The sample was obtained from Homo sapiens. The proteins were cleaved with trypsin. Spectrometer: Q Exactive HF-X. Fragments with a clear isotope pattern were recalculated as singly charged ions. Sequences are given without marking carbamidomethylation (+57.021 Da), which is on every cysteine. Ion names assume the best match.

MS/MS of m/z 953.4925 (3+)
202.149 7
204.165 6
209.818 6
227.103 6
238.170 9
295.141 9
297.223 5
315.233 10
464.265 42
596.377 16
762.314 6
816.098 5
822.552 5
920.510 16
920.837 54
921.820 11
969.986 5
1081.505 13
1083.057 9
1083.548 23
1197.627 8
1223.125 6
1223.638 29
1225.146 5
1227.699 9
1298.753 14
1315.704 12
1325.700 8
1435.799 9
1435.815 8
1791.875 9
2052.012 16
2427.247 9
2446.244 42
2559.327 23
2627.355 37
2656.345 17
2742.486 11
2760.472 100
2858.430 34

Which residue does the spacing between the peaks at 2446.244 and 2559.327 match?
The observed gap, 113.083, agrees with the residue mass of leucine or isoleucine (L/I), 113.084.

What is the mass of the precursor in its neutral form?
A neutral mass of 2857.456 Da follows from (m/z − 1.00728) × 3.

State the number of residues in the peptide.
24 residues in total.

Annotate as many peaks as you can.
y2	238.170
y4	464.265
y5	596.377
y7	822.552
y10	1227.699
y11	1298.753
y12	1435.799
y21	2446.244
y21²⁺	1223.638
y22	2559.327
b2-H3PO4	202.149
b3-H3PO4	315.233
b11-H3PO4	1197.627
b12-H3PO4	1325.700
b16-H3PO4	1791.875
b17-H3PO4²⁺	969.986
b18-H3PO4	2052.012
b19-H3PO4²⁺	1083.057
p-H3PO4³⁺	920.837
internal PE	227.103

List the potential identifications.
K(+4)S(ph)LPEEDVAEIQHAEEFLIK(+4)PESK(+4)
Estimated confidence: firm, 99%
Not ruled out: nothing close

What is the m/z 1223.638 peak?
m/z 1223.638 is assigned as y21²⁺, that is, the last 21 residues (PEEDVAEIQHAEEFLIKPESK), charge 2+.